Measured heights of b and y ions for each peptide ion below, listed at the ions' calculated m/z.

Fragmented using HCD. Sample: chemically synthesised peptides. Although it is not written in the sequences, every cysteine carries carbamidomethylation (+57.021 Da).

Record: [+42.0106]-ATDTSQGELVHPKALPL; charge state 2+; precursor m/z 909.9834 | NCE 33
215.103 Th, 7 b2
229.155 Th, 100 y2
330.130 Th, 17 b3
342.239 Th, 6 y3
431.177 Th, 25 b4
518.209 Th, 5 b5
541.371 Th, 5 y5
638.424 Th, 28 y6
646.268 Th, 3 b6
703.289 Th, 13 b7
739.368 Th, 3 b14++
775.482 Th, 13 y7
832.332 Th, 9 b8
874.551 Th, 4 y8
987.635 Th, 4 y9
1044.484 Th, 2 b10
1116.678 Th, 2 y10
1173.699 Th, 11 y11
1181.543 Th, 7 b11
1301.758 Th, 2 y12
1388.790 Th, 5 y13
1406.691 Th, 1 b13
1477.728 Th, 3 b14
1489.837 Th, 1 y14
1590.812 Th, 6 b15

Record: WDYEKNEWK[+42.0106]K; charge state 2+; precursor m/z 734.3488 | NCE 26
147.113 Th, 22 y1
302.114 Th, 33 b2
317.218 Th, 28 y2
437.743 Th, 3 y6++
465.177 Th, 10 b3
502.264 Th, 3 y7++
503.298 Th, 18 y3
583.796 Th, 100 y8++
594.219 Th, 11 b4
632.340 Th, 7 y4
641.309 Th, 49 y9++
661.296 Th, 9 b9++
722.314 Th, 3 b5
746.383 Th, 31 y5
874.478 Th, 35 y6
965.400 Th, 14 b7
1003.521 Th, 25 y7
1151.479 Th, 19 b8
1166.584 Th, 33 y8
1281.611 Th, 19 y9
1321.585 Th, 21 b9

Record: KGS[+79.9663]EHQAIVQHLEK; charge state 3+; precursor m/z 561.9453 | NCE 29
147.113 Th, 21 y1
186.124 Th, 6 b2
276.155 Th, 21 y2
310.115 Th, 10 b5++
374.145 Th, 67 b6++
377.216 Th, 11 y6++
389.239 Th, 13 y3
409.663 Th, 87 b7++
466.205 Th, 54 b8++
469.277 Th, 5 y8++
515.740 Th, 6 b9++
526.298 Th, 20 y4
533.306 Th, 9 y9++
579.769 Th, 9 b10++
619.224 Th, 26 b5
648.298 Th, 14 b11++
654.357 Th, 35 y5
666.357 Th, 7 y11++
704.840 Th, 9 b12++
747.282 Th, 6 b6
753.425 Th, 100 y6
769.362 Th, 13 b13++
778.367 Th, 10 y13++
818.319 Th, 14 b7
866.509 Th, 61 y7
931.403 Th, 8 b8
937.547 Th, 47 y8
1030.472 Th, 5 b9
1158.530 Th, 7 b10

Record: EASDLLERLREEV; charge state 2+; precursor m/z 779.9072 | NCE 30
118.086 Th, 7 y1
201.087 Th, 8 b2
401.233 Th, 18 y6++
403.146 Th, 6 b4
516.230 Th, 5 b5
522.296 Th, 5 y8++
532.273 Th, 7 y4
578.838 Th, 100 y9++
592.325 Th, 21 b10++
636.351 Th, 10 y10++
645.357 Th, 8 y5
656.846 Th, 15 b11++
715.386 Th, 35 y12++
721.368 Th, 41 b12++
801.458 Th, 10 y6
914.458 Th, 12 b8
1027.542 Th, 6 b9

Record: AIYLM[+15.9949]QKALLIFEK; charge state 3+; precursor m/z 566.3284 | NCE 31
147.113 Th, 8 y1
185.128 Th, 24 b2
276.155 Th, 8 y2
348.192 Th, 3 b3
423.224 Th, 18 y3
432.736 Th, 1 b7++
481.308 Th, 1 y8++
536.308 Th, 11 y4
545.337 Th, 3 y9++
618.855 Th, 25 y10++
649.392 Th, 8 y5
675.397 Th, 33 y11++
756.928 Th, 100 y12++
762.476 Th, 7 y6
813.470 Th, 100 y13++
833.513 Th, 10 y7
864.465 Th, 4 b7
935.502 Th, 1 b8
961.608 Th, 6 y8
1089.667 Th, 5 y9
1236.702 Th, 2 y10

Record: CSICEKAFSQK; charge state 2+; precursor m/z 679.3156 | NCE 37
147.113 Th, 43 y1
248.070 Th, 100 b2
275.171 Th, 14 y2
361.154 Th, 41 b3
362.203 Th, 52 y3
499.242 Th, 9 y8++
509.272 Th, 36 y4
521.185 Th, 6 b4
555.784 Th, 9 y9++
580.309 Th, 52 y5
599.300 Th, 8 y10++
708.404 Th, 34 y6
837.446 Th, 24 y7
849.359 Th, 13 b7
997.477 Th, 63 y8
1110.561 Th, 18 y9
1197.593 Th, 6 y10

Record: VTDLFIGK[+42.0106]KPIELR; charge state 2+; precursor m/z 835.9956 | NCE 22
175.119 Th, 17 y1
201.123 Th, 3 b2
288.203 Th, 43 y2
316.150 Th, 18 b3
417.246 Th, 4 y3
429.234 Th, 16 b4
491.806 Th, 4 y8++
548.348 Th, 6 y9++
576.303 Th, 32 b5
621.882 Th, 29 y10++
627.382 Th, 61 y5
678.424 Th, 59 y11++
689.387 Th, 27 b6
735.938 Th, 19 y12++
746.408 Th, 5 b7
755.477 Th, 36 y6
786.461 Th, 15 y13++
916.514 Th, 30 b8
925.583 Th, 17 y7
982.604 Th, 100 y8
1044.609 Th, 13 b9
1095.688 Th, 49 y9
1242.757 Th, 29 y10
1383.788 Th, 32 b12
1496.872 Th, 7 b13

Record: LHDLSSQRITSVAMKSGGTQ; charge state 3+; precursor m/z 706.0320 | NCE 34
147.076 Th, 45 y1
240.134 Th, 1 b4++
248.124 Th, 14 y2
251.150 Th, 100 b2
305.146 Th, 2 y3
362.167 Th, 2 y4
366.177 Th, 39 b3
449.199 Th, 7 y5
469.246 Th, 6 b8++
479.261 Th, 2 b4
525.788 Th, 2 b9++
566.293 Th, 2 b5
576.312 Th, 3 b10++
577.294 Th, 17 y6
619.828 Th, 4 b11++
669.362 Th, 4 b12++
704.881 Th, 6 b13++
708.334 Th, 7 y7
732.385 Th, 4 y14++
770.401 Th, 4 b14++
775.901 Th, 4 y15++
779.372 Th, 9 y8
819.417 Th, 12 y16++
875.959 Th, 16 y17++
878.440 Th, 3 y9
933.473 Th, 28 y18++
965.472 Th, 3 y10
1408.754 Th, 2 b13

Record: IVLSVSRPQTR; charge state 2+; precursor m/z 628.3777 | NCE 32
175.119 Th, 61 y1
213.160 Th, 100 b2
276.167 Th, 6 y2
326.244 Th, 14 b3
413.276 Th, 9 b4
465.759 Th, 15 y8++
501.278 Th, 62 y4
522.301 Th, 34 y9++
571.836 Th, 20 y10++
744.411 Th, 11 y6
755.477 Th, 27 b7
930.512 Th, 10 y8
1043.596 Th, 11 y9
1081.636 Th, 18 b10

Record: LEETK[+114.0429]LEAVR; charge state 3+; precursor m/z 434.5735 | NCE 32
175.119 Th, 35 y1
243.134 Th, 39 b2
274.187 Th, 13 y2
345.224 Th, 59 y3
372.177 Th, 6 b3
415.248 Th, 5 y6++
465.772 Th, 8 y7++
473.224 Th, 5 b4
474.267 Th, 100 y4
587.351 Th, 87 y5
829.489 Th, 11 y6
930.537 Th, 7 y7